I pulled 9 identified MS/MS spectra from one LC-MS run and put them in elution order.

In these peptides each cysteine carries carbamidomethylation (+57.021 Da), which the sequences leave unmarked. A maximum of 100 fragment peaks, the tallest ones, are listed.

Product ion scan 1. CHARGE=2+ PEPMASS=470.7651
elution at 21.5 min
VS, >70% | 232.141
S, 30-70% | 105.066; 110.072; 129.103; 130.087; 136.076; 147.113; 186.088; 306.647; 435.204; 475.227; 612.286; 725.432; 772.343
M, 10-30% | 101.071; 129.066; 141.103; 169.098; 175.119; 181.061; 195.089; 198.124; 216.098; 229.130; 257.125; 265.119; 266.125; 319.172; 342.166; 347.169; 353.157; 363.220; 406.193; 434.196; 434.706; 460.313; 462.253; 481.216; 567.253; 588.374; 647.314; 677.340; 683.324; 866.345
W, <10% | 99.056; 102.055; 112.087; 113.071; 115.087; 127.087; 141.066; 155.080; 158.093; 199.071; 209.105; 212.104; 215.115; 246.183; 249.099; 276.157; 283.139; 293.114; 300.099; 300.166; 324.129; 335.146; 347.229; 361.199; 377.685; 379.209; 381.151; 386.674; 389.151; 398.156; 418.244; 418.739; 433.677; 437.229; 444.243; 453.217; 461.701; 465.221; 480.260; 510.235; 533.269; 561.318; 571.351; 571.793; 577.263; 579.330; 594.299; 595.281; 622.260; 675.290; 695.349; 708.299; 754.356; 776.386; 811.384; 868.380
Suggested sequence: SQHQITVK (secure, 99%)
Monoisotopic mass: 939.5138 Da; Bonds covered: 6 of 7
Explained peaks:
* 101.071 = imm. Q
* 110.072 = imm. H
* 129.103 = y1-H2O
* 130.087 = y1-NH3
* 147.113 = y1
* 199.071 = b2-NH3
* 216.098 = b2
* 246.183 = y2
* 335.146 = b3-H2O
* 347.229 = y3
* 353.157 = b3
* 363.220 = y6++
* 379.209 = int(HQI)
* 418.244 = y7-H2O++
* 418.739 = y7-NH3++
* 460.313 = y4
* 462.253 = parent-NH3++
* 480.260 = int(HQIT)
* 481.216 = b4
* 571.351 = y5-NH3
* 588.374 = y5
* 594.299 = b5
* 677.340 = b6-H2O
* 695.349 = b6
* 725.432 = y6

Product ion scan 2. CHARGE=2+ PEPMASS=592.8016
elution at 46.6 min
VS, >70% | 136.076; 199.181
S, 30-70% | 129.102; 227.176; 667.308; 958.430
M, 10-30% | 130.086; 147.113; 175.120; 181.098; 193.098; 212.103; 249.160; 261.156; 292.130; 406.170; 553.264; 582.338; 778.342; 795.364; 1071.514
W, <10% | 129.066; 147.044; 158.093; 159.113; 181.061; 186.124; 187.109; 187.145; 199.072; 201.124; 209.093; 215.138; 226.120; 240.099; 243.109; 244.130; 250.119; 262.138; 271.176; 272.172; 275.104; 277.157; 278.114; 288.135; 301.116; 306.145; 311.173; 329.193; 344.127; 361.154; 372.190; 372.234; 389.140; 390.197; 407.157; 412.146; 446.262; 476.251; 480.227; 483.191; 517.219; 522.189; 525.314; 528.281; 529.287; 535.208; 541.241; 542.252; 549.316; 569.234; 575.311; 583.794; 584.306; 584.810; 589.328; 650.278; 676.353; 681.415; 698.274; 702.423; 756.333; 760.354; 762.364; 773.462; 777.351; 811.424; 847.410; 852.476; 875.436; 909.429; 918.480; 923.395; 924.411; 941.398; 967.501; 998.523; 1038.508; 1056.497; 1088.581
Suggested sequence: ILYQNYENK (secure, 99%)
Monoisotopic mass: 1183.5873 Da; Bonds covered: 8 of 8; Source protein: Putative cuticle protein (BmorCPR29, C0H6M0); Position in protein: 29-37
Explained peaks:
* 129.102 = y1-H2O
* 130.086 = y1-NH3
* 136.076 = imm. Y
* 147.113 = y1
* 199.181 = a2
* 227.176 = b2
* 243.109 = int(QN)
* 244.130 = y2-NH3
* 249.160 = int(LY-CO)
* 250.119 = int(NY-CO)
* 261.156 = y2
* 277.157 = int(LY)
* 278.114 = int(NY)
* 292.130 = int(YQ)
* 372.190 = y3-H2O
* 372.234 = b3-H2O
* 390.197 = y3
* 407.157 = int(NYE)
* 553.264 = y4
* 569.234 = int(YQNY)
* 583.794 = parent-H2O++
* 650.278 = y5-NH3
* 667.308 = y5
* 777.351 = y6-H2O
* 778.342 = y6-NH3
* 795.364 = y6
* 941.398 = y7-NH3
* 958.430 = y7
* 1071.514 = y8

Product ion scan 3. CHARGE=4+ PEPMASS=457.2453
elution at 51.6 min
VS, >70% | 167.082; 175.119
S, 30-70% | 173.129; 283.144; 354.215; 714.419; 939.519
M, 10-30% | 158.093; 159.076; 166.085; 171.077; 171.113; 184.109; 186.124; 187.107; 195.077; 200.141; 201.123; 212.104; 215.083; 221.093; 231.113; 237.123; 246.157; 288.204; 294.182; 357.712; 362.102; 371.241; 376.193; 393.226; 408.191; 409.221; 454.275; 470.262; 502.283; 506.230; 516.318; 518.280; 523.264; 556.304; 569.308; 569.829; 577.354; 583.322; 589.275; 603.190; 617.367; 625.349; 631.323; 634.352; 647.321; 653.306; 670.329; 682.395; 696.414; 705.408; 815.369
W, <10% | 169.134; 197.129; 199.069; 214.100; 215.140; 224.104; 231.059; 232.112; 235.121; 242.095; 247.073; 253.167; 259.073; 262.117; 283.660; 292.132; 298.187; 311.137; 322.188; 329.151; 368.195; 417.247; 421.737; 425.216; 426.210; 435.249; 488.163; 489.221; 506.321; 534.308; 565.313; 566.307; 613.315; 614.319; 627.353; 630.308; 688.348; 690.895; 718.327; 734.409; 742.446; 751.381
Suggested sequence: ESAASLEAKPHQAIAFR (secure, 99%)
Monoisotopic mass: 1824.9482 Da; Bonds covered: 12 of 16; Source protein: Presequence protease, mitochondrial (A0A8R2AIX7); Position in protein: 387-403
Explained peaks:
* 158.093 = y1-NH3
* 175.119 = y1
* 199.069 = b2-H2O
* 322.188 = y2
* 393.226 = y3
* 421.737 = y7++
* 470.262 = y8++
* 534.308 = y9++
* 566.307 = y16+++
* 569.829 = y10++
* 625.349 = y11-H2O++
* 634.352 = y11++
* 690.895 = y12++
* 705.408 = y6
* 734.409 = y13++
* 939.519 = y8

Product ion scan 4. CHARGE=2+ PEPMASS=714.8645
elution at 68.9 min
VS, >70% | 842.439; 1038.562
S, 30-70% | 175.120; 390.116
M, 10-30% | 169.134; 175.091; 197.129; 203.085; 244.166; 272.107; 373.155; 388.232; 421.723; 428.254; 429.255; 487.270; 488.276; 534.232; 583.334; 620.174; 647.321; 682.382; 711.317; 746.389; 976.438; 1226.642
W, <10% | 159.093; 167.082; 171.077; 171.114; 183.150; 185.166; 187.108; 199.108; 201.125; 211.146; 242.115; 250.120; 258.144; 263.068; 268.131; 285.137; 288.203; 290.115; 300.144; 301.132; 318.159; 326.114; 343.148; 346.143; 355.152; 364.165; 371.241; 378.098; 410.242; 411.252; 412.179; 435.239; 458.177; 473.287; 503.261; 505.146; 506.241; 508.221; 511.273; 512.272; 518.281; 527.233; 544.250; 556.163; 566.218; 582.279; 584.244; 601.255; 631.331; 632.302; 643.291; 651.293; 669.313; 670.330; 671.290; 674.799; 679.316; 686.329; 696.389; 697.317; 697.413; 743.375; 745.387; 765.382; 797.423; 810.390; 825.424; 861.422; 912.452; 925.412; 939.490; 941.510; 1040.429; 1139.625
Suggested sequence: MASTPVPIEDNRV (secure, 99%)
Monoisotopic mass: 1427.7079 Da; Bonds covered: 9 of 12
Explained peaks:
* 175.091 = a2
* 203.085 = b2
* 272.107 = b3-H2O
* 290.115 = b3
* 373.155 = b4-H2O
* 388.232 = y3
* 421.723 = y7++
* 503.261 = y4
* 511.273 = y9-NH3++
* 632.302 = y5
* 647.321 = b12-H2O++
* 745.387 = y6
* 797.423 = b8
* 842.439 = y7
* 941.510 = y8
* 1038.562 = y9
* 1226.642 = y11

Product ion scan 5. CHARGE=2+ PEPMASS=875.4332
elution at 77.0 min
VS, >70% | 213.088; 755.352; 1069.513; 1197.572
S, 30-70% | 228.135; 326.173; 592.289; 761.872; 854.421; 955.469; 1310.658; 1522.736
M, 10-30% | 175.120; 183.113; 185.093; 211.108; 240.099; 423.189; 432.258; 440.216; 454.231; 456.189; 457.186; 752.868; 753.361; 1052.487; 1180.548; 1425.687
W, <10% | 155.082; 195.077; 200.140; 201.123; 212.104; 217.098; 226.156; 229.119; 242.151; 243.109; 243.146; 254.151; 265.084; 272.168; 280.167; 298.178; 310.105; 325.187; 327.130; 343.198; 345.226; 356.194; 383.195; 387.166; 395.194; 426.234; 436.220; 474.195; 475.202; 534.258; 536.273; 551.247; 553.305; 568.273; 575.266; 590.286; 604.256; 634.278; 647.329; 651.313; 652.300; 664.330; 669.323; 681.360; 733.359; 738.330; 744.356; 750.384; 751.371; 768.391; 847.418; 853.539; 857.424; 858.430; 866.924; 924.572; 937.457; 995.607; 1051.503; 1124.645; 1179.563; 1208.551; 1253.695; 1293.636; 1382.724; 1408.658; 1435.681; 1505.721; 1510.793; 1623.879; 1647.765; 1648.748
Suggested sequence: LNPDLQNTVYCSGLR (secure, 99%)
Monoisotopic mass: 1748.8516 Da; Bonds covered: 12 of 14
Explained peaks:
* 175.120 = y1
* 183.113 = int(TV-H2O)
* 185.093 = int(PD-CO)
* 200.140 = a2
* 201.123 = int(TV)
* 211.108 = b2-NH3
* 212.104 = int(NP)
* 213.088 = int(PD)
* 228.135 = b2
* 229.119 = int(DL)
* 242.151 = int(LQ)
* 243.109 = int(QN)
* 325.187 = b3
* 326.173 = int(PDL)
* 327.130 = int(NPD)
* 345.226 = y3
* 356.194 = int(LQN)
* 423.189 = b4-NH3
* 432.258 = y4
* 440.216 = b4
* 454.231 = int(PDLQ)
* 536.273 = b5-NH3
* 553.305 = b5
* 568.273 = int(PDLQN)
* 575.266 = y5-NH3
* 590.286 = y10-H2O++
* 592.289 = y5
* 664.330 = b6-NH3
* 669.323 = int(PDLQNT)
* 681.360 = b6
* 738.330 = y6-NH3
* 752.868 = y13-H2O++
* 753.361 = y13-NH3++
* 755.352 = y6
* 761.872 = y13++
* 854.421 = y7
* 866.924 = parent-NH3++
* 937.457 = y8-H2O
* 955.469 = y8
* 1051.503 = y9-H2O
* 1052.487 = y9-NH3
* 1069.513 = y9
* 1179.563 = y10-H2O
* 1180.548 = y10-NH3
* 1197.572 = y10
* 1293.636 = y11-NH3
* 1310.658 = y11
* 1408.658 = y12-NH3
* 1425.687 = y12
* 1505.721 = y13-NH3
* 1522.736 = y13

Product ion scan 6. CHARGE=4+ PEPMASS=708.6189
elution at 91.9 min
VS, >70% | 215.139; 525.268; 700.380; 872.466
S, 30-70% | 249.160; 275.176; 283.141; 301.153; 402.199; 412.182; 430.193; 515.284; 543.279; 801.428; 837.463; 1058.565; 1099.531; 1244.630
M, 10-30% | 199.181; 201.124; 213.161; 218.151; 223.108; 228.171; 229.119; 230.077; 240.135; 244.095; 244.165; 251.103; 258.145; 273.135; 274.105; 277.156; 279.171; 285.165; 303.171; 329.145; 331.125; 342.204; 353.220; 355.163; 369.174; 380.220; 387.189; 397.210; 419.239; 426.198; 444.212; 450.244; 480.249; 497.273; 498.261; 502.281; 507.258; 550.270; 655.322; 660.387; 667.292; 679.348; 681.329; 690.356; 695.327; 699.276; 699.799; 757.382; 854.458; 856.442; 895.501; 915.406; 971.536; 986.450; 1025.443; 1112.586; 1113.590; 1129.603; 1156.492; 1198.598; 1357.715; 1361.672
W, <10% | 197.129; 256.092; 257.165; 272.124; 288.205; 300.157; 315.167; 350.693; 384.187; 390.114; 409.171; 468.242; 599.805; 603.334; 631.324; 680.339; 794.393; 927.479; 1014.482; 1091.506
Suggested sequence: LAEEKEGVAGDVYILDASVATPTHFAK (secure, 99%)
Monoisotopic mass: 2830.4389 Da; Bonds covered: 17 of 26; Source protein: CRAL-TRIO domain-containing protein (A0A8R2AJ51); Position in protein: 145-171
Explained peaks:
* 201.124 = y2-NH3
* 218.151 = y2
* 240.135 = int(ASV-H2O)
* 244.095 = int(AGD)
* 256.092 = int(DAS-H2O)
* 258.145 = int(ASV)
* 272.124 = int(GDV)
* 274.105 = int(DAS)
* 277.156 = b5-H2O++
* 300.157 = int(LDA)
* 315.167 = int(KEG)
* 342.204 = int(ILD)
* 350.693 = y6++
* 387.189 = int(EEK)
* 444.212 = int(EKEG)
* 502.281 = y4
* 550.270 = b11++
* 599.805 = b12++
* 603.334 = y5
* 681.329 = b13++
* 700.380 = y6
* 757.382 = b7
* 801.428 = y7
* 854.458 = y8-H2O
* 856.442 = b8
* 872.466 = y8
* 927.479 = b9
* 971.536 = y9
* 1058.565 = y10
* 1099.531 = b11
* 1112.586 = y11-NH3
* 1113.590 = y11-NH3 13C
* 1129.603 = y11
* 1198.598 = b12
* 1244.630 = y12
* 1357.715 = y13
* 1361.672 = b13

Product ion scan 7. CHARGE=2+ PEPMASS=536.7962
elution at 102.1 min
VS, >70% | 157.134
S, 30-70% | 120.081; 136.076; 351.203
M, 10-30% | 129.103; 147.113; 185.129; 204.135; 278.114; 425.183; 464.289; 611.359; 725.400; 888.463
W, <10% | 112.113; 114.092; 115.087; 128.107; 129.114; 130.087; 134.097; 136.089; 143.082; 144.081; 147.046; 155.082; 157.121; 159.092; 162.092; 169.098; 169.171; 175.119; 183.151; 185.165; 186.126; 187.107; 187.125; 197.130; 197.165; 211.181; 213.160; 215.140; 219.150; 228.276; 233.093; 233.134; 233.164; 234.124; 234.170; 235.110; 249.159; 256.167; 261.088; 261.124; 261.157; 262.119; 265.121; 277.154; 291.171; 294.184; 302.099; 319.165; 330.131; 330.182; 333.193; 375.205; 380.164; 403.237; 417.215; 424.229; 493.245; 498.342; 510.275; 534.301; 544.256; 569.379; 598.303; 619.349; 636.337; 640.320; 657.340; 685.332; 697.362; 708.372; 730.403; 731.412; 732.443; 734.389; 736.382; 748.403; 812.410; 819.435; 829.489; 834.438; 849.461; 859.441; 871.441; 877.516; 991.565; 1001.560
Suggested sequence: AIYNFIFGK (secure, 99%)
Monoisotopic mass: 1071.5753 Da; Bonds covered: 7 of 8
Explained peaks:
* 120.081 = imm. F
* 129.103 = y1-H2O
* 130.087 = y1-NH3
* 136.076 = imm. Y
* 147.113 = y1
* 157.134 = a2
* 185.129 = b2
* 186.126 = y2-H2O
* 187.107 = y2-NH3
* 204.135 = y2
* 234.124 = int(NF-CO)
* 249.159 = int(IY-CO)
* 262.119 = int(NF)
* 277.154 = int(IY)
* 278.114 = int(YN)
* 330.182 = b3-H2O
* 333.193 = y3-H2O
* 351.203 = y3
* 375.205 = int(NFI)
* 425.183 = int(YNF)
* 464.289 = y4
* 611.359 = y5
* 708.372 = y6-NH3
* 725.400 = y6
* 871.441 = y7-NH3
* 888.463 = y7

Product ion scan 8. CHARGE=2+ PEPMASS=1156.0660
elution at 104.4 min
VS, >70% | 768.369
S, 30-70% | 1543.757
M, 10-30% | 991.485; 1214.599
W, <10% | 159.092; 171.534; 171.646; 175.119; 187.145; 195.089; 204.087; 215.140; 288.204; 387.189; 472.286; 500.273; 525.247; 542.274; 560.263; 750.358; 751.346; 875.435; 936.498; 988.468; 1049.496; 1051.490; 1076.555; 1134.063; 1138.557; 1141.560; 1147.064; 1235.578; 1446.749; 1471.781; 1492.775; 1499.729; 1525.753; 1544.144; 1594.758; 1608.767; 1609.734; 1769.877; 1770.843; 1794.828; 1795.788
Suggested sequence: TLDGIWSFRPSPADPEFGYR (probable, 90%)
Monoisotopic mass: 2310.1069 Da; Bonds covered: 9 of 19
Explained peaks:
* 159.092 = imm. W
* 175.119 = y1
* 187.145 = a2
* 215.140 = b2
* 387.189 = b4
* 500.273 = b5
* 525.247 = y4-NH3
* 542.274 = y4
* 750.358 = y6-H2O
* 751.346 = y6-NH3
* 768.369 = y6
* 991.485 = y17++
* 1051.490 = y9
* 1076.555 = b9
* 1147.064 = parent-H2O++
* 1235.578 = y11
* 1525.753 = b14-H2O
* 1543.757 = b14
* 1794.828 = y15-NH3

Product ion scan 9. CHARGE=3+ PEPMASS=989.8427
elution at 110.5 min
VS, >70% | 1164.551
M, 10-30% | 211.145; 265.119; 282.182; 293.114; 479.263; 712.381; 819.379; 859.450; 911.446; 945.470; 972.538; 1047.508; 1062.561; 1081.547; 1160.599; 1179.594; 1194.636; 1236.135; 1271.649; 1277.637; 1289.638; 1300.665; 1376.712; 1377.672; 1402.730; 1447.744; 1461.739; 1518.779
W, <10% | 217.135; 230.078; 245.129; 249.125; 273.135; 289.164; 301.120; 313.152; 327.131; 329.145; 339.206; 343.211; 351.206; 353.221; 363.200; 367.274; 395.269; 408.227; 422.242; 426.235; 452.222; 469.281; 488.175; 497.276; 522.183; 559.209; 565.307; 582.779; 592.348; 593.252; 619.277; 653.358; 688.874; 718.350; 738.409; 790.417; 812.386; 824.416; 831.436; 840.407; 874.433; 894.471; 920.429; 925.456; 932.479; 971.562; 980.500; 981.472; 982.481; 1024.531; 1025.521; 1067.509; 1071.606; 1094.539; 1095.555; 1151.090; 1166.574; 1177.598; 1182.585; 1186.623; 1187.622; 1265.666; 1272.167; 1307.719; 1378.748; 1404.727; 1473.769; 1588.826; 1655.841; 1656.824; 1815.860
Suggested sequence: GSAPLAIGLSITACHAAVIPFTGSSMNPAR (secure, 99%)
Monoisotopic mass: 2966.5106 Da; Bonds covered: 16 of 29
Explained peaks:
* 282.182 = int(APL)
* 313.152 = b4
* 343.211 = y3
* 353.221 = int(APLA)
* 395.269 = int(PLAI)
* 408.227 = b5-H2O
* 426.235 = b5
* 469.281 = a6
* 479.263 = b6-H2O
* 497.276 = b6
* 582.779 = y11++
* 592.348 = b7-H2O
* 819.379 = y8
* 920.429 = y9
* 1094.539 = y21++
* 1151.090 = y22++
* 1164.551 = y11
* 1179.594 = y23++
* 1236.135 = y24++
* 1271.649 = y25++
* 1277.637 = y12
* 1376.712 = y13
* 1447.744 = y14
* 1518.779 = y15
* 1655.841 = y16
* 1815.860 = y17
Looks chimeric with: EFNDALELDTIVNASGDR, 2+, precursor 989.97. Ions: y6 619.277, y7 718.350, y8 831.436, y9 932.479, y10 1047.508, y11 1160.599, y12 1289.638, y13 1402.730, y14 1473.769

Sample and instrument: In terms of species, the sample is from Bombyx mori. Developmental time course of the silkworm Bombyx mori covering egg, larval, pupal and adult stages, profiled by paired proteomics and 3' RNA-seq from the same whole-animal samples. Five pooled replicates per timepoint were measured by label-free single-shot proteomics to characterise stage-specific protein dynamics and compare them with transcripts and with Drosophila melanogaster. Recorded for this sample: material: whole animal; time: pupa, day 3 post-pupation; stage: pupa. Cleaved with trypsin. The instrument was Orbitrap Exploris 480, and the fragmentation method was HCD.